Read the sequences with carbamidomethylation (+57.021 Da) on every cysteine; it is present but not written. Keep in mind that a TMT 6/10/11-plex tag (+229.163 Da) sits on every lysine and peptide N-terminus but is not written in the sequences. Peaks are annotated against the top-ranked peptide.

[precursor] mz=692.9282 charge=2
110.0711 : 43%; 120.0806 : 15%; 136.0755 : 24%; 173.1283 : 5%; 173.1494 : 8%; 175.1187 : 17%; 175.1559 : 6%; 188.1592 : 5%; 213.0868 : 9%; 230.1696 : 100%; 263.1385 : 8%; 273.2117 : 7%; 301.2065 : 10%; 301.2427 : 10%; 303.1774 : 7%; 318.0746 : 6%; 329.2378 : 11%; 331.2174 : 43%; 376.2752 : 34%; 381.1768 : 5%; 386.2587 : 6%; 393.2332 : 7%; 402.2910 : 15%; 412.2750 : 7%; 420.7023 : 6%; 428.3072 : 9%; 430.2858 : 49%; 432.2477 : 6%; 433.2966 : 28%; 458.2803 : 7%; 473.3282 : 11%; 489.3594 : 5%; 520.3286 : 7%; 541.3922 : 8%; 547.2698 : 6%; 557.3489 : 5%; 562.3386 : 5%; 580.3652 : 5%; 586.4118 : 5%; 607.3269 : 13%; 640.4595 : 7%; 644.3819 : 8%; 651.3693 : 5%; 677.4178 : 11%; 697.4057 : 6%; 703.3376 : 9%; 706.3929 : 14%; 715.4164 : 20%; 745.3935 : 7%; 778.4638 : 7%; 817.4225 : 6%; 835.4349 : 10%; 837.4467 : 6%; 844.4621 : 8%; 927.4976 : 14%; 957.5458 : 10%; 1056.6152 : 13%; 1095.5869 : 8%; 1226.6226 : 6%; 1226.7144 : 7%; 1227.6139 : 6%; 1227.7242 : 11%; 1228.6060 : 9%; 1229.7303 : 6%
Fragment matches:
175.12 → y1
230.17 → tag ion
301.24 → a1
329.24 → b1
428.31 → b2
541.39 → b3
640.46 → b4
745.39 → y9
844.46 → y10
957.55 → y11
1056.62 → y12
Putative peptide: VVLVTGAGGGLGR
Probability correct: 90%
PTMs: only the fixed ones
Monoisotopic mass: 1383.8401 Da
Share of listed intensity explained: 25%
Backbone bonds with an ion: 5 of 12
Taxon: Mus musculus
Precursor neutral mass: 1383.842 Da
Order not fixed by the main ion series: T5-G12

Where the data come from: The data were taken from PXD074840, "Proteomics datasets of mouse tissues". Organism: Mus musculus. Recorded for this sample: strain: C57BL/6N; sex: male and female mixed in TMT set. Enzymatic digestion was performed using trypsin. Instrument used: Orbitrap Exploris 240. Fragmentation used: HCD.